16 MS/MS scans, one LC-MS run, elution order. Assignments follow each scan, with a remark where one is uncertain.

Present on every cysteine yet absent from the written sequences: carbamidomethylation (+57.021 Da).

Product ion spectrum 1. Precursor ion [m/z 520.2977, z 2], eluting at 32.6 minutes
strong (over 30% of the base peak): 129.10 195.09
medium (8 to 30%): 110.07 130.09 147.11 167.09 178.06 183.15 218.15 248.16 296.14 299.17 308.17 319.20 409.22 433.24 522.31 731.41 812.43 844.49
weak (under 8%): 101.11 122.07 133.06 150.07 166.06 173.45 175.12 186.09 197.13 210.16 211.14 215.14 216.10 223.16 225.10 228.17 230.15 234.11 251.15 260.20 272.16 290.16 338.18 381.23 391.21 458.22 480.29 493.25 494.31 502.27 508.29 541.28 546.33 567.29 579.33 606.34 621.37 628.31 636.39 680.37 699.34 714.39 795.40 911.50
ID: KVIASHIGTN [90%]
Chemical formula: C45H78N14O14
Peak identities: 110.07 imm. H, 812.43 y8, 133.06 y1, 216.10 y2-H2O, 699.34 y7, 636.39 b6, 541.28 y5, 628.31 y6, 911.50 y9, 228.17 b2, 234.11 y2, 211.14 b2-NH3, 101.11 a1, 795.40 y8-NH3, 210.16 b2-H2O

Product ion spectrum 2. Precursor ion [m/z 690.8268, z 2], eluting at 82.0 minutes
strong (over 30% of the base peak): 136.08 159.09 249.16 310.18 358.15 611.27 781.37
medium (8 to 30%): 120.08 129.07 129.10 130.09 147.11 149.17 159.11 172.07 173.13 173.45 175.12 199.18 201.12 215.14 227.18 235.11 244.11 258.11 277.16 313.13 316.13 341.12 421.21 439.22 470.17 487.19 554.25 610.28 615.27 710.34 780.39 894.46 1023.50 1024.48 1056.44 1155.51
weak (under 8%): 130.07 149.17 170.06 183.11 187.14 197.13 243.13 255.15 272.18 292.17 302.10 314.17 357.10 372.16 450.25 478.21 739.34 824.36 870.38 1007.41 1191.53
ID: NGWEIAVGN[+0.9840]EYK [99%]
Chemical formula: C62H89N15O21
Peak identities: 159.09 imm. W, 136.08 imm. Y, 358.15 b3, 310.18 y2, 611.27 y5, 781.37 y7, 147.11 y1, 129.10 y1-H2O, 421.21 y3-H2O, 710.34 y6, 439.22 y3, 554.25 y4, 894.46 y8, 341.12 b3-NH3, 215.14 int EI-CO, 1023.50 y9, 172.07 b2, 487.19 b4, 244.11 int GW, 130.09 y1-NH3, 470.17 b4-NH3, 316.13 int WE, 302.10 int GN[+0.9840]E, 292.17 y2-H2O, 243.13 int EI, 314.17 int EIA

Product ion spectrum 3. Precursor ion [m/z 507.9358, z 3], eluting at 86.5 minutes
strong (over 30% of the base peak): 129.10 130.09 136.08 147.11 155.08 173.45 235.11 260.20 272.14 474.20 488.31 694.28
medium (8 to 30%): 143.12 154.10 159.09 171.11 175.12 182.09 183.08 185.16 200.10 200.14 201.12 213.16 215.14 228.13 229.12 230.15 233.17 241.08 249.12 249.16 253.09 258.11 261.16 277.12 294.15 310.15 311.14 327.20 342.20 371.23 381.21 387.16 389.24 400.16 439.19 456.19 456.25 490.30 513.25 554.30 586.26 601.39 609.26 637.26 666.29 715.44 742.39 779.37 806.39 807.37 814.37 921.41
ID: RN[+0.9840]DSYGLNIVELK [90%]
Chemical formula: C66H108N18O23
Peak identities: 694.28 b6, 136.08 imm. Y, 129.10 y1-H2O, 147.11 y1, 474.20 b4, 260.20 y2, 488.31 y4, 272.14 b2, 130.09 y1-NH3, 200.14 int LN-CO, 715.44 y6, 371.23 y3-H2O, 666.29 a6, 387.16 b3, 229.12 int VE, 921.41 b8, 228.13 int LN, 601.39 y5, 389.24 y3, 143.12 int GL-CO, 779.37 a7, 807.37 b7, 456.19 b4-H2O, 185.16 int IV-CO, 201.12 int VE-CO, 637.26 b5, 456.25 int NIVE, 609.26 a5, 327.20 int NIV, 171.11 int GL, 213.16 int IV, 342.20 int IVE

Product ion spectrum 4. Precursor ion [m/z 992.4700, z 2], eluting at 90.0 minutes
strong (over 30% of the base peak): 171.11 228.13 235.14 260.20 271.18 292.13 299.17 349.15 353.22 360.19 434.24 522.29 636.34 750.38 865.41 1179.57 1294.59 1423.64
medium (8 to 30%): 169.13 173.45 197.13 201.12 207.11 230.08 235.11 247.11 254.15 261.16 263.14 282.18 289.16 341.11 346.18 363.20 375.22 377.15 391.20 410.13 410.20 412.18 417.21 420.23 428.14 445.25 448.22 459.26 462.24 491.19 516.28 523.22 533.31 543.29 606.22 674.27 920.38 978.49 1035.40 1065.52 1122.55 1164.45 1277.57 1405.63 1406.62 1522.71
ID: GLGAYVEN[+0.9840]GGSIDNNFDIK [99%]
Chemical formula: C86H130N22O32
Peak identities: 228.13 b3, 1179.57 y11, 750.38 y6, 434.24 a5, 271.18 a4, 1294.59 y12, 299.17 b4, 865.41 y7, 292.13 int GAY, 235.14 int YV-CO, 260.20 y2, 1423.64 y13, 522.29 y4, 636.34 y5, 171.11 b2, 462.24 b5, 375.22 y3, 1406.62 y13-H2O+i, 1122.55 y10, 1405.63 y13-H2O, 263.14 int YV, 491.19 int DNNF, 235.11 int AY, 1277.57 y12-NH3, 978.49 y8, 1522.71 y14, 201.12 int SI, 543.29 b6-H2O, 207.11 int AY-CO, 391.20 int GAYV, 1065.52 y9, 230.08 int DN, 377.15 int NFD

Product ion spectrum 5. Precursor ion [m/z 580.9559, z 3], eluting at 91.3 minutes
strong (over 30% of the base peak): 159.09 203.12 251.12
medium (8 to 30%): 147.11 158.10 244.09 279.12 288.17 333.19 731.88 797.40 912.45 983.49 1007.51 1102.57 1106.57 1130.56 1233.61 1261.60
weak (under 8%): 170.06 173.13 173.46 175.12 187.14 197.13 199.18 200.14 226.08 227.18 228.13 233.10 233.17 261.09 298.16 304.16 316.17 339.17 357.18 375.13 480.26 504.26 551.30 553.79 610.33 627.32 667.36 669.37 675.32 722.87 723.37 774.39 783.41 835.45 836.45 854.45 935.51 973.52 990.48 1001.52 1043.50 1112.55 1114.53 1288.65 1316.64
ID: FMENIVGRNEAFWK [99%]
Chemical formula: C80H117N21O21S
Peak identities: 251.12 a2, 159.09 imm. W, 333.19 y2, 147.11 y1, 244.09 int EN, 731.88 y12²⁺, 1007.51 y8, 1106.57 y9, 1261.60 b11, 279.12 b2, 797.40 y13²⁺, 1233.61 a11, 553.79 y9²⁺, 667.36 y11²⁺, 316.17 y2-NH3, 375.13 int MEN, 226.08 int EN-H2O, 200.14 int NI-CO, 480.26 y3, 261.09 int ME, 228.13 int NI, 357.18 int ENI, 551.30 y4, 723.37 y12-NH3²⁺, 504.26 y8²⁺, 722.87 y12-H2O²⁺, 233.10 int ME-CO, 990.48 y8-NH3, 610.33 y10²⁺, 339.17 int ENI-H2O

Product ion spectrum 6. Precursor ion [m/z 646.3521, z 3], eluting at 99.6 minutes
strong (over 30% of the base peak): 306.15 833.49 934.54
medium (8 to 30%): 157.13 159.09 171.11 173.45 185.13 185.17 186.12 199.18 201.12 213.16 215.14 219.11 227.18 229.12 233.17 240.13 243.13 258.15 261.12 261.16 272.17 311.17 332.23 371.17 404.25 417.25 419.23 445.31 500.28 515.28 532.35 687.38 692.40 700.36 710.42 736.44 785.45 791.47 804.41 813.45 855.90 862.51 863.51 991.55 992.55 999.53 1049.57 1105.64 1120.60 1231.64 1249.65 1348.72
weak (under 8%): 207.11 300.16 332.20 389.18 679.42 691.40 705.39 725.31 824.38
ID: GISAFIVEAN[+0.9840]TPGFSIGKK [99%]
Chemical formula: C89H141N21O27
Peak identities: 833.49 y8, 306.15 int SAF, 934.54 y9, 240.13 b3-H2O, 1049.57 y10, 1120.60 y11, 171.11 b2, 1249.65 y12, 417.25 y8²⁺, 736.44 y7, 419.23 int ISAF, 258.15 b3, 532.35 y5, 1348.72 y13, 332.23 y3, 311.17 b4-H2O, 445.31 y4, 1231.64 y12-H2O, 389.18 int PGFS, 679.42 y6, 300.16 int VEA, 332.20 int AFI

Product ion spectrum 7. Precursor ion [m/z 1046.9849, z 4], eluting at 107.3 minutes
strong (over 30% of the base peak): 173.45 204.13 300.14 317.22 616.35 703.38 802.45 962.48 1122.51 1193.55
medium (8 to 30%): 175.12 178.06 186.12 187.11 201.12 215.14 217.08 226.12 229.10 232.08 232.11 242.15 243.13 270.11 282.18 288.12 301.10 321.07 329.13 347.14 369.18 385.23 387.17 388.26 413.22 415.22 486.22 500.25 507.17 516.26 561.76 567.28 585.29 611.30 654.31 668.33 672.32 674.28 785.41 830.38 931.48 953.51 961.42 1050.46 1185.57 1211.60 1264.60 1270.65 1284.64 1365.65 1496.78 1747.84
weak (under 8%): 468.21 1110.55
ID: VSIDTSSLQYENDDIM[+15.9949]RPQFGEDYGIACCVSPMAIGK via the M+2 peak [80%]; or VSIDTSSLQYEN[+0.9840]DDIM[+15.9949]RPQFGEDYGIACCVSPMAIGK via the M+1 peak [5%]
Peak identities (first sequence): 703.38 y7, 204.13 y2, 616.35 y6, 1193.55 y11, 1122.51 y10, 317.22 y3, 962.48 y9, 802.45 y8, 300.14 int PMA, 388.26 y4, 387.17 int SPMA, 187.11 b2, 232.08 int AC, 186.12 y2-H2O, 785.41 b8-H2O, 229.10 int PM, 201.12 int SI, 321.07 int CC, 674.28 int PQFGED, 516.26 b5, 329.13 int CVS-H2O, 931.48 b9, 507.17 int CCVS, 282.18 b3-H2O, 415.22 b4, 561.76 y10²⁺, 672.32 b7-H2O, 413.22 int PMAI, 217.08 int DT, 242.15 int LQ, 585.29 b6-H2O, 347.14 int CVS, 226.12 int PQ

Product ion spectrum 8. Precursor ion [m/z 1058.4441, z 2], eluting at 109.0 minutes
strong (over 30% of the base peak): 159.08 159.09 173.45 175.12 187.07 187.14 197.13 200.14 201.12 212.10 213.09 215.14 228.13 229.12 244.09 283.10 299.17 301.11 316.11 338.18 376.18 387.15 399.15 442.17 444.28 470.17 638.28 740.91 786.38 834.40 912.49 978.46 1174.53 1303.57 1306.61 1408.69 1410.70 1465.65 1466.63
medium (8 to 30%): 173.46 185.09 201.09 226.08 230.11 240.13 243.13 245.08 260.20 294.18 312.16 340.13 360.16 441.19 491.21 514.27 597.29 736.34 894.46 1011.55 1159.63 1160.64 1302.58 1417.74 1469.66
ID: QGDWYYEMQELGYN[+0.9840]YR [85%]
Chemical formula: C96H126N22O31S
Peak identities: 338.18 y2, 175.12 y1, 159.09 imm. W, 1466.63 y11, 470.17 b4-NH3, 301.11 b3, 1303.57 y10, 1174.53 y9, 786.38 y6, 283.10 b3-H2O

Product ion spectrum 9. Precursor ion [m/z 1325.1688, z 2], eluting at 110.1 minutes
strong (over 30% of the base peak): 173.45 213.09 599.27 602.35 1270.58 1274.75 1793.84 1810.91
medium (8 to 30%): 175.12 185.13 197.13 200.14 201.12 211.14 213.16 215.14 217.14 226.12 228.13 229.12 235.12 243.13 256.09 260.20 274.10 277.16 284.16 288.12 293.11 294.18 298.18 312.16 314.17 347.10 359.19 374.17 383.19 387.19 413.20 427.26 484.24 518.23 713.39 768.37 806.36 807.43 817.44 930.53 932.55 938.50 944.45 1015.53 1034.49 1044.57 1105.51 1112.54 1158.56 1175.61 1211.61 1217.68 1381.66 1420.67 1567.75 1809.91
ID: DPVTGEITFTNNALMNISQPTGSIK via the M+1 peak [85%]
Chemical formula: C114H186N30O40S
Peak identities: 602.35 y6, 599.27 b6, 213.09 b2, 312.16 b3, 817.44 y8, 298.18 int PVT, 484.24 int PVTGE, 413.20 b4, 387.19 int VTGE, 288.12 int TGE, 1175.61 y11, 260.20 y2, 1044.57 y10, 284.16 a3, 713.39 y7-NH3, 359.19 int TGSI, 930.53 y9

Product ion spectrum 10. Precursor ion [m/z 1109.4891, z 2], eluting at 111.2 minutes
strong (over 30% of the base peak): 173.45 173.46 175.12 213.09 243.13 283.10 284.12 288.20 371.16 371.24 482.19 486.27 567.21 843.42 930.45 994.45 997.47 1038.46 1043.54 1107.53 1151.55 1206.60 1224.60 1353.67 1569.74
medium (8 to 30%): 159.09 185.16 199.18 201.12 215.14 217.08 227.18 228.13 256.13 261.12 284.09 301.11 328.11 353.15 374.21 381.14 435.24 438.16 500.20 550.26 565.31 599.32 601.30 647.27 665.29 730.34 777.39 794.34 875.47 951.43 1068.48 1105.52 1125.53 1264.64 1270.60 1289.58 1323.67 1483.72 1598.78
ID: QGDPGESEFYLSLEDDLM[+15.9949]R via the M+1 peak [99%]
Chemical formula: C94H141N23O37S
Peak identities: 284.12 int PGE, 930.45 y8-CH4SO, 1043.54 y9-CH4SO, 1206.60 y10-CH4SO, 175.12 y1, 994.45 y8, 1353.67 y11-CH4SO, 283.10 b3-H2O, 486.27 y4-CH4SO, 371.24 y3-CH4SO, 1569.74 y13-CH4SO, 371.16 int PGES, 567.21 b6-NH3, 1107.53 y9, 843.42 y7-CH4SO, 284.09 b3-NH3, 500.20 int PGESE, 381.14 b4-NH3, 301.11 b3, 794.34 y6, 438.16 b5-NH3, 1270.60 y10, 550.26 y4, 435.24 y3, 647.27 int PGESEF, 665.29 y5, 601.30 y5-CH4SO

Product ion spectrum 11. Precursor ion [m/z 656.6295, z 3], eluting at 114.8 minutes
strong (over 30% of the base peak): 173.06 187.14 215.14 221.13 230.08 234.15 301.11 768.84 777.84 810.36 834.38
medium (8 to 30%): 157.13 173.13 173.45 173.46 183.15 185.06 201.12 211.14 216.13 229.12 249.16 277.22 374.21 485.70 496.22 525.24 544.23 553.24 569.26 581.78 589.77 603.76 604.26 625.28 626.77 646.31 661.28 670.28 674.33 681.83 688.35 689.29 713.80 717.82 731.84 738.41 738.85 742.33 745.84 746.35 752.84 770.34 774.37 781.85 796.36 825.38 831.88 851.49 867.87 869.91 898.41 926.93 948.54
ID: DGGAIAYLGNYFPLEDSK plus a calcium ion in place of two protons (+37.947 Da), site not determined [35%]
Peak identities: 230.08 b3, 234.15 y2, 777.84 y13²⁺, 173.06 b2, 301.11 b4, 834.38 y14²⁺, 768.84 y13-H2O²⁺, 825.38 y14-H2O²⁺, 898.41 y16²⁺, 216.13 y2-H2O, 742.33 y12²⁺, 604.26 y10²⁺, 869.91 y15²⁺, 926.93 y17²⁺

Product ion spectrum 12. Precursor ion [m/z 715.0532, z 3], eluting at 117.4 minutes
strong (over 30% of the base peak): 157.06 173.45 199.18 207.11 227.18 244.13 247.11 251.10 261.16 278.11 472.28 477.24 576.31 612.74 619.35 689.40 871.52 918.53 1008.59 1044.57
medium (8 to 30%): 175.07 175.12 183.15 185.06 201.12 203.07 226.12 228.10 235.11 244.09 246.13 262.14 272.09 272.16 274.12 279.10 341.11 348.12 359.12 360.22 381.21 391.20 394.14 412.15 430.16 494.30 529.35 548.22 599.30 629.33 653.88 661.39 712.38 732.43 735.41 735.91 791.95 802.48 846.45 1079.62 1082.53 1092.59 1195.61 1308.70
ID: N[+0.9840]SSSALLYNLAHPITSIVNK [98%]
Chemical formula: C95H155N25O31
Peak identities: 871.52 y8, 261.16 y2, 1008.59 y9, 918.53 y17-H2O²⁺, 244.13 y2-NH3, 272.09 b3-H2O, 175.07 a2, 360.22 y3, 391.20 int LYN, 1079.62 y10, 203.07 b2, 430.16 b5-H2O, 185.06 b2-H2O, 735.91 y13²⁺+i, 272.16 y5-NH3²⁺, 359.12 b4-H2O, 791.95 y14²⁺, 653.88 y12²⁺, 735.41 y13²⁺, 661.39 y6

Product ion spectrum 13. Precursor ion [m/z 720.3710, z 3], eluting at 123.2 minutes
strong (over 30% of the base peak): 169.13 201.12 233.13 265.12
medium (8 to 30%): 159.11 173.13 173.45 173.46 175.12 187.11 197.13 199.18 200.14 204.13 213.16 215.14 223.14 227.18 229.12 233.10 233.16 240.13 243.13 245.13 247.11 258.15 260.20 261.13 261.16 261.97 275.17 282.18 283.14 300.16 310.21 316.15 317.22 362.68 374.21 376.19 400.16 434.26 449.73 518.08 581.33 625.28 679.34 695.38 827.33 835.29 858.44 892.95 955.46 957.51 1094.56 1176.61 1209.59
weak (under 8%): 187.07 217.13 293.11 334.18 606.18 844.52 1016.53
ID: M[+15.9949]ILSVELFDHVYNFSSLK via the M+1 peak [99%]
Chemical formula: C100H152N22O29S
Peak identities: 233.13 a2, 858.44 y7, 261.13 b2, 260.20 y2, 197.13 b2-CH4SO, 374.21 b3, 1094.56 y9, 957.51 y8, 310.21 b3-CH4SO, 434.26 y4, 376.19 int LFD, 316.15 int SVE, 581.33 y5, 400.16 int FDH, 1209.59 y10, 892.95 y15²⁺, 695.38 y6

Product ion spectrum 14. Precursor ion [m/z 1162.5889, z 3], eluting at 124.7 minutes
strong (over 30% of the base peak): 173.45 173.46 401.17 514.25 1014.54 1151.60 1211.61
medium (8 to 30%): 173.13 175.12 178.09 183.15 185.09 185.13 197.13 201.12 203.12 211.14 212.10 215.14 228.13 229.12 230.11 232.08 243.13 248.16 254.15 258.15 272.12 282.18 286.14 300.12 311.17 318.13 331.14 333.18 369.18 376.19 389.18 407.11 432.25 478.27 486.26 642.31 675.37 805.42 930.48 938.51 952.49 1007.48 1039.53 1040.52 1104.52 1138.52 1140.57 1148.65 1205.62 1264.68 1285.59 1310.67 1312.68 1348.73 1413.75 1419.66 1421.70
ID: AAEEIIFGKDNITSGASNDIQVATSFAQQMVTK via the M+1 peak [80%]
Peak identities: 1211.61 y11, 401.17 b4, 514.25 b5, 1140.57 y10, 805.42 y7, 248.16 y2, 1310.67 y12, 272.12 b3, 478.27 y4, 952.49 y8, 1040.52 y9+i, 486.26 a5, 1039.53 y9

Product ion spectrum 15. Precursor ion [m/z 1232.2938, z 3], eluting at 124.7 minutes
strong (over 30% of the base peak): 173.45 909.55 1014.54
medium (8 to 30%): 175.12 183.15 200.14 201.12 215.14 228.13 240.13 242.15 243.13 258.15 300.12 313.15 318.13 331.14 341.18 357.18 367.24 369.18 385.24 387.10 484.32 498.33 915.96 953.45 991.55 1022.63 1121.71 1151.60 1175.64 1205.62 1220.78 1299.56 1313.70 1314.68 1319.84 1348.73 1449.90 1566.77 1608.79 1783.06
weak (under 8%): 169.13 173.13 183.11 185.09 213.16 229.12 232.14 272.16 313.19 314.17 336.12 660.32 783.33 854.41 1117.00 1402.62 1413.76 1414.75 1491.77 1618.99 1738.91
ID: LSGMTGTAETEATEFM[+15.9949]HTYGLEVVVIPTNLPVIR via the M+2 peak [70%]; or LSGM[+15.9949]TGTAETEATEFMHTYGLEVVVIPTNLPVIR via the M+2 peak [15%]
Peak identities (first sequence): 909.55 y8, 1121.71 y10, 1220.78 y11, 1022.63 y9, 201.12 b2, 258.15 b3, 175.12 y1, 240.13 b3-H2O, 484.32 y4, 1319.84 y12, 313.15 int PTN, 173.13 a2, 1618.99 y15, 183.11 b2-H2O

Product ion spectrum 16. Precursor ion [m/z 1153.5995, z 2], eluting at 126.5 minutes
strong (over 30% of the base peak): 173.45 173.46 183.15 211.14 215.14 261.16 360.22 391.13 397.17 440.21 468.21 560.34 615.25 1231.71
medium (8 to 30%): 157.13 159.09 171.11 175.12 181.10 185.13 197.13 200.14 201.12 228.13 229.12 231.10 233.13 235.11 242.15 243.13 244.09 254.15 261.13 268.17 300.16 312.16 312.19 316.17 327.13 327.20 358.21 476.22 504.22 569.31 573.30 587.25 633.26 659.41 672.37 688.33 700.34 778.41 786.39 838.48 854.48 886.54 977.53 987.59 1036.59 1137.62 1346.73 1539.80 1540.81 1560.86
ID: EIN[+0.9840]GAM[+15.9949]ITLDPFTGGIVSIVGGK [90%]
Chemical formula: C102H168N24O34S
Peak identities: 1231.71 y13, 468.21 b5-H2O, 560.34 y6, 391.13 int N[+0.9840]GAM[+15.9949], 261.16 y3, 360.22 y4, 215.14 a2, 397.17 b4-H2O, 615.25 b6-H2O, 659.41 y7, 1346.73 y14, 1560.86 y16, 228.13 int GGI, 243.13 b2, 244.09 int N[+0.9840]GA, 886.54 y10, 327.20 int GGIV, 987.59 y11, 573.30 int PFTGGI, 633.26 b6

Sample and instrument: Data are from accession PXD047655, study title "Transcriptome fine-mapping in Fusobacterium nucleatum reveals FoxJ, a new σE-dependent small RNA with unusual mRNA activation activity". The sample was sourced from Fusobacterium nucleatum subsp. nucleatum ATCC 23726. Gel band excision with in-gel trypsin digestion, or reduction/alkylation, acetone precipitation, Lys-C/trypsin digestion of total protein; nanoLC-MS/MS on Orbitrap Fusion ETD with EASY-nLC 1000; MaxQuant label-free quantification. Experimental condition: strain: ATCC 23726; material: cells; genome: NZ_CP028109.1. Digestion was done with trypsin. MS/MS on Orbitrap Fusion, fragmentation by HCD.